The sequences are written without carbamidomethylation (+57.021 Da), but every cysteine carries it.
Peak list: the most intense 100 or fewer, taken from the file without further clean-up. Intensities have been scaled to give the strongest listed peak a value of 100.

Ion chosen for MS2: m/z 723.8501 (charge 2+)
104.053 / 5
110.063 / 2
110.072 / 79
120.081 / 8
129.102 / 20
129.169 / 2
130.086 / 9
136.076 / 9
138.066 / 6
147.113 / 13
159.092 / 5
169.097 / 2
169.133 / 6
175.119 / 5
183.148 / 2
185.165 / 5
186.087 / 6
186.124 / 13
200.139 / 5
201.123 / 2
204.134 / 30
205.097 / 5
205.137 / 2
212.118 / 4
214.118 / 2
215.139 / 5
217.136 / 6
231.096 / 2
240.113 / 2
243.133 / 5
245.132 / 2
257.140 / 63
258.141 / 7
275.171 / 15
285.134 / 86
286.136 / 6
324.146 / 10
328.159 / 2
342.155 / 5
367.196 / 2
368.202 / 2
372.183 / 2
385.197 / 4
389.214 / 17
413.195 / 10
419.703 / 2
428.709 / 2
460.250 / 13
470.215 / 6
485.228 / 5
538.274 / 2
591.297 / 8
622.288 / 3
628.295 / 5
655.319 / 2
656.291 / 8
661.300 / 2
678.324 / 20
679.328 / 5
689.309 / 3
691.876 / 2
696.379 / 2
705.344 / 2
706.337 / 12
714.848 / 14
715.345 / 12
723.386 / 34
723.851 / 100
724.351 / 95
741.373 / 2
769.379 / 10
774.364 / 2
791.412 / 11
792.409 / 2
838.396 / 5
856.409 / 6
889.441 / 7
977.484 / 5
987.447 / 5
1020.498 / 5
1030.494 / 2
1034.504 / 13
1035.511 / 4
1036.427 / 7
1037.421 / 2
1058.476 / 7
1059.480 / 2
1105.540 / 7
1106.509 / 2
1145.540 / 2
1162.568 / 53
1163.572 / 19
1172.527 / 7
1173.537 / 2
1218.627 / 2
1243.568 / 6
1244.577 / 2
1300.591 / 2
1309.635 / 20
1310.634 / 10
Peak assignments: 147.113 [y(1) +K], 204.134 [y(2) +G], 275.171 [y(3) +A], 389.214 [y(4) +N], 460.250 [y(5) +A], 591.297 [y(6) +M], 678.324 [y(7) +S], 791.412 [y(8) +L], 977.484 [y(9) +W], 1034.504 [y(10) +G], 1105.540 [y(11) +A], 1162.568 [y(12) +G], 1309.635 [y(13) +F], 655.319 [y(13)^2], 285.134 [b(2) +HF], 342.155 [b(3) +G], 413.195 [b(4) +A], 470.215 [b(5) +G], 656.291 [b(6) +W], 769.379 [b(7) +L], 385.197 [b(7)^2], 856.409 [b(8) +S], 428.709 [b(8)^2], 987.447 [b(9) +M], 1058.476 [b(10) +A], 1172.527 [b(11) +N], 1243.568 [b(12) +A], 622.288 [b(12)^2], 1300.591 [b(13) +G], 129.102 [y(1)-H2O], 130.086 [y(1)-NH3], 186.124 [y(2)-H2O], 372.183 [y(4)-NH3], 661.300 [y(7)-NH3], 1145.540 [y(12)-NH3], 324.146 [b(3)-H2O], 838.396 [b(8)-H2O], 419.703 [b(8)-H2O^2], 485.228 [b(9)-H2O^2], 257.140 [a(2)], 628.295 [a(6)], 1030.494 [a(10)], 714.848 [precursor-H2O^2], 723.851 [precursor^2], 186.087 [internal AN], 201.123 [internal LS], 205.097 [internal FG], 104.053 [imm M], 110.072 [imm H], 120.081 [imm F], 159.092 [imm W], 205.137 [y(2) iso1], 258.141 [a(2) iso1], 286.136 [b(2) iso1], 679.328 [y(7) iso1], 715.345 [precursor-H2O^2 iso1], 724.351 [precursor^2 iso1], 792.409 [y(8) iso1], 1035.511 [y(10) iso1], 1059.480 [b(10) iso1], 1163.572 [y(12) iso1], 1173.537 [b(11) iso1], 1244.577 [b(12) iso1], 1310.634 [y(13) iso1]
Top candidate: HFGAGWLSMANAGK
Chance of being right: 0.99
Other possibilities: none
PTMs: none
Chemical formula: C65H95N19O17S
Calculated monoisotopic mass: 1445.6874 Da
Precursor mass error: -1.2 ppm
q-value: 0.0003
Taxon: Psylliodes chrysocephalus
Order not shown by the fragments: none

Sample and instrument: The sample was sourced from Psylliodes chrysocephalus. The sample: material: whole body, adult females (pool of 4). The sample was digested using trypsin. Instrument used: Q Exactive. Fragmentation used: HCD.